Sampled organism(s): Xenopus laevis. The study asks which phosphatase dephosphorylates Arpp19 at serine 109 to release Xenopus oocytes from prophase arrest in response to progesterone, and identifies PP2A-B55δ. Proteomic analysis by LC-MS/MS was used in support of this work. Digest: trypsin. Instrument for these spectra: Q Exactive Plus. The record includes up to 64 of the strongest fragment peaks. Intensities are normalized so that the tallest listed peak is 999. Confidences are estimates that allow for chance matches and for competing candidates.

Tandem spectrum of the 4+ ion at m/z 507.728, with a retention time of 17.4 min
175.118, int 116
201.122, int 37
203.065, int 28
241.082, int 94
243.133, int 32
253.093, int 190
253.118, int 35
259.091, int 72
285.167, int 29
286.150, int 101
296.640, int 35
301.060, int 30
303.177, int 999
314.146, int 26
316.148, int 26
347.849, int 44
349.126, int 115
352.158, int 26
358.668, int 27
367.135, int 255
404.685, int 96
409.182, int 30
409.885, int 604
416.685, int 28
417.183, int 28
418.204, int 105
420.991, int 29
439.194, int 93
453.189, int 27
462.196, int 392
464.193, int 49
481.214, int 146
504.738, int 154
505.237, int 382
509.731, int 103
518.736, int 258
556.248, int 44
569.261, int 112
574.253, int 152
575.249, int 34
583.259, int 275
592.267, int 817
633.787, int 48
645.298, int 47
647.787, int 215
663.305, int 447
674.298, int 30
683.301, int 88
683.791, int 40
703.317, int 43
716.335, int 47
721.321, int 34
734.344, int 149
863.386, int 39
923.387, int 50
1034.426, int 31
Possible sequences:
  HDNPKESDLEEAASSDQR: very strong, 99%
PTMs: none
Elemental formula: C80H126N26O36
Share of listed intensity explained: 80%
Observed mass: 2026.883 Da
Stretches of unproven order: H1-D2
Labelled peaks: y1 at 175.118, y2 at 303.177, y3 at 418.204, y4 at 505.237, y4²⁺ at 253.118, y5 at 592.267, y6 at 663.305, y7 at 734.344, y8 at 863.386, b2 at 253.093, b3 at 367.135, b4 at 464.193, b5²⁺ at 296.640, b6 at 721.321, b7²⁺ at 404.685, b8 at 923.387, b8²⁺ at 462.196, b9²⁺ at 518.736, b10²⁺ at 583.259, b11²⁺ at 647.787, b12²⁺ at 683.301, y2-H2O at 285.167, y2-NH3 at 286.150, y5-H2O at 574.253, y6-H2O at 645.298, y7-H2O at 716.335, y7-H2O²⁺ at 358.668, b3-H2O at 349.126, b5-NH3 at 575.249, b6-H2O at 703.317, b6-H2O²⁺ at 352.158, b8-H2O²⁺ at 453.189, b9-H2O²⁺ at 509.731, b12-H2O²⁺ at 674.298, internal SD at 203.065, internal EE-H2O at 241.082, internal LE at 243.133, internal EE at 259.091, internal SDL at 316.148